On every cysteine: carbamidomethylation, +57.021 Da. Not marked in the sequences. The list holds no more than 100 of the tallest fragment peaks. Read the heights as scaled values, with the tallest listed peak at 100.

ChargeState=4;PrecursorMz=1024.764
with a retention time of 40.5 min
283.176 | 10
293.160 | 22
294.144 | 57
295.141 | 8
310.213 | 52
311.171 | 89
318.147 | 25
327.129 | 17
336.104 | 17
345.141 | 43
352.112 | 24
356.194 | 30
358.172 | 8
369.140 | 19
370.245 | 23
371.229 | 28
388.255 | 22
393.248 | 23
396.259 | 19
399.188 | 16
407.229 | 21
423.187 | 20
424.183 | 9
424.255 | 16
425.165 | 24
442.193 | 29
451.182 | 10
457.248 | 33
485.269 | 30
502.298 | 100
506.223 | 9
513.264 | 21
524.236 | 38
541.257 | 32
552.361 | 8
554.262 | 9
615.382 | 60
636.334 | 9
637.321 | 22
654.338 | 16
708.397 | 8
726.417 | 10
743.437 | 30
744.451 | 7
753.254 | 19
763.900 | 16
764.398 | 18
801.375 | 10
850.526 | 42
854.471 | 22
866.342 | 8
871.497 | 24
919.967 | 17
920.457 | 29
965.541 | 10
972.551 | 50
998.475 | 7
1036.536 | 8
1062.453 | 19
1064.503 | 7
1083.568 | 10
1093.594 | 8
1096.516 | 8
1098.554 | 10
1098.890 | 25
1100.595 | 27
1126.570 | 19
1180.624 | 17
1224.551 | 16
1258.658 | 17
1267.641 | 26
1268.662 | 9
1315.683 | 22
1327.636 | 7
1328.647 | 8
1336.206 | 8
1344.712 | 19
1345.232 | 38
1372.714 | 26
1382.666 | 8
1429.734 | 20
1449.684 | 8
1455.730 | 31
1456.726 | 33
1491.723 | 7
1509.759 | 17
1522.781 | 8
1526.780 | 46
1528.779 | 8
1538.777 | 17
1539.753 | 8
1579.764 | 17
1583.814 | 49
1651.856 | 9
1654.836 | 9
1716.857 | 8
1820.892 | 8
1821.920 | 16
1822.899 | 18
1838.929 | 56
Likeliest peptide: TENPVLM(+15.99)GMSSQN(+0.98)GQLRGPLKPSAGPGGGGTQTQQINQLK at M+2
Match confidence: 70%
Also possible: TENPVLM(+15.99)GMSSQNGQLRGPLKPSAGPGGGGTQTQQINQLK at M+3 (confidence 5%)
Measured neutral mass: 4095.027 Da (M+2 peak)
Matched peaks for the leading candidate: 502.298 y_4 | 311.171 internal NPV | 615.382 y_5 | 1838.929 y_19 | 310.213 internal PVL | 972.551 y_8 | 1583.814 y_16 | 1526.780 y_15 | 345.141 b_3 | 524.236 b_5-NH3 | 457.248 internal PVLM(+15.99) | 541.257 b_5 | 485.269 y_4-NH3 | 743.437 y_6 | 442.193 b_4 | 371.229 y_3-NH3 | 1100.595 y_9 | 1372.714 y_13 | 318.147 internal LM(+15.99)G | 1098.890 y_33(3+) M+1 | 871.497 y_7 | 425.165 b_4-NH3 | 370.245 y_3-H2O | 388.255 y_3 | 1315.683 y_12 | 854.471 y_7-NH3 | 637.321 b_6-NH3 | 513.264 a_5 | 1429.734 y_14 | 1344.712 y_27(2+) | 396.259 internal GPLK | 764.398 y_15(2+) M+1 | 919.967 y_19(2+) | 327.129 b_3-H2O | 1509.759 y_15-NH3 | 336.104 internal M(+15.99)GM | 1258.658 y_11 | 424.255 internal NPVL | 1821.920 y_19-NH3 | 763.900 y_15(2+) | 654.338 b_6 | 726.417 y_6-NH3 | 801.375 b_7 | 1098.554 y_33(3+) | 1083.568 y_9-NH3 | 636.334 b_6-H2O | 1654.836 y_17 | 424.183 b_4-H2O | 1820.892 y_19-H2O | 358.172 internal QTQ | 1336.206 y_27-NH3(2+) | 1064.503 b_20(2+)

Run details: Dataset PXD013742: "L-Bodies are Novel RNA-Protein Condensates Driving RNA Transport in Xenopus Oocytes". The sample analysed here came from Xenopus laevis. Formaldehyde cross-linked oocyte lysate, Sephacryl S400 size-exclusion, immunoprecipitation of void fractions, tryptic digestion, C18 Sep-Pak desalting; 90 min reversed-phase C18 gradient on Agilent 1200 HPLC with Q Exactive Plus. Recorded for this sample: material: oocyte lysate, cross-linked, size-exclusion void-volume fractions; time: stage II oocyte. Protease used: trypsin.